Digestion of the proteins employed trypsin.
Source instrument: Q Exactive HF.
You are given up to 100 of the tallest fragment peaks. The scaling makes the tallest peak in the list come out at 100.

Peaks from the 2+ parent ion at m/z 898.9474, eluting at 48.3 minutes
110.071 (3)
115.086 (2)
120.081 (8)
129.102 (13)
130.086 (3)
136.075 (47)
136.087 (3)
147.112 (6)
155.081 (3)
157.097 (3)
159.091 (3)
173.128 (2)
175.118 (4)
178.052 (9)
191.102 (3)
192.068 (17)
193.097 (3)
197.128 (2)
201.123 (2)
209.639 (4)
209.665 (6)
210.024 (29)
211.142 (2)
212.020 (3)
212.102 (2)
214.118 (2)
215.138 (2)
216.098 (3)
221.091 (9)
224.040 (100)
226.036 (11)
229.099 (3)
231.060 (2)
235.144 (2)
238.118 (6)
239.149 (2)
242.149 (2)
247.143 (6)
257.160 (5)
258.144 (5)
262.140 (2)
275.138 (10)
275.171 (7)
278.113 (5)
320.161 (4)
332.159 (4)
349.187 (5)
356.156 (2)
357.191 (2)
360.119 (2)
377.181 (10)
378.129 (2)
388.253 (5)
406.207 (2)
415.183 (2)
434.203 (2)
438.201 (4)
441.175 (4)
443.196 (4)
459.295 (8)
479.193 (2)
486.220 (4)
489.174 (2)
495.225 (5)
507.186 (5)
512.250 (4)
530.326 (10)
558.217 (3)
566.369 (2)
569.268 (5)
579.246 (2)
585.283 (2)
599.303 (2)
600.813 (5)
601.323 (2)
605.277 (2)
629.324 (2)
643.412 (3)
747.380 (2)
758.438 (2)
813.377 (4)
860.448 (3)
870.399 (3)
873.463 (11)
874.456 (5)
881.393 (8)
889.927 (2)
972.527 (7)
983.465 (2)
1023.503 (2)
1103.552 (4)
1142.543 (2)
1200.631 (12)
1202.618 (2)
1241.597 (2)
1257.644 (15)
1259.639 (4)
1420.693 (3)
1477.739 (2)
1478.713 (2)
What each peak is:
ion	m/z
y1 +K	147.112
y2 +Q	275.171
y3 +I	388.253
y4 +A	459.295
y5 +A	530.326
y6 +I	643.412
y7 +D	758.438
y8 +D	873.463
y9 +V	972.527
y11 +PM	1200.631
y11++	600.813
y12 +G	1257.644
y12++	629.324
y13 +Y	1420.693
y14 +G	1477.739
b2 +GV	157.097
b3 +Y	320.161
b4 +G	377.181
y1-NH3	130.086
y2-H2O	257.160
y2-NH3	258.144
b6-H2O	579.246
a2	129.102
a4	349.187
precursor-H2O++	889.927
internal GYG	278.113
internal DDIA	415.183
internal YGYG	441.175
internal PMVD	443.196
internal PMVDD	558.217
immonium Y	136.075
Peptide matches:
1) GVYGYGPMVDDIAAIQK | 99%
Modifications: none | Mass error: -0.7 ppm | Explained intensity: 36% | Cleavages seen: 14 of 16 | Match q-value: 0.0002 | Observed mass: 1795.880 Da